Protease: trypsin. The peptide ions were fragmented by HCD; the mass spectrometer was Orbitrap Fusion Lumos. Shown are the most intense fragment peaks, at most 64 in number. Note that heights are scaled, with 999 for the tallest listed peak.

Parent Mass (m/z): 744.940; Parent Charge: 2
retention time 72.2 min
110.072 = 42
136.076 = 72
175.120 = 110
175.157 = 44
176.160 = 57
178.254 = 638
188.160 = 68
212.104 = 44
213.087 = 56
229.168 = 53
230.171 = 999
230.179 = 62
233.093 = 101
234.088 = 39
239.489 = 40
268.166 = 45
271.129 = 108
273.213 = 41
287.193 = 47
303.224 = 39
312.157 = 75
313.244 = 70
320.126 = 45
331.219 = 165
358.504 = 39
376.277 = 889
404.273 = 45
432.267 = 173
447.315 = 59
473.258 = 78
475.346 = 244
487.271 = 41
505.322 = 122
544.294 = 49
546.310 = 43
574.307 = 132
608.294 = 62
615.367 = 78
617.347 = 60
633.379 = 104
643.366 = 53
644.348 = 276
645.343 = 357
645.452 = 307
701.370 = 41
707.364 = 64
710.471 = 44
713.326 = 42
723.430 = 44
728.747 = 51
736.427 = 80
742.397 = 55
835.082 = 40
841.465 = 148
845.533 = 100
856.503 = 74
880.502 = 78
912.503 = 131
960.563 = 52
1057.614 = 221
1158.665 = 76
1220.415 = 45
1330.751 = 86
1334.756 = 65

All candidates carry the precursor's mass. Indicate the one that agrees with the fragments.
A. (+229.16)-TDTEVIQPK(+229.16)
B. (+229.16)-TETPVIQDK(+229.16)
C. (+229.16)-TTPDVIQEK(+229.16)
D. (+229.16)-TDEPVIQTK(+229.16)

C
Matched fragment ions of the b and y series: 3 for A, 3 for B, 11 for C and 3 for D.

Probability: 0.99
Identified fragments: 230.171 [intact tag], 376.277 [y1+], 644.348 [b4+], 1057.614 [y7+], 432.267 [b2+], 331.219 [b1+], 505.322 [y2+], 633.379 [y3+], 845.533 [y5+], 736.427 [p-NH3++], 615.367 [y3-H2O+], 1158.665 [y8+], 312.157 [PDV internal], 856.503 [b6+], 960.563 [y6+], 404.273 [a2+], 303.224 [a1+]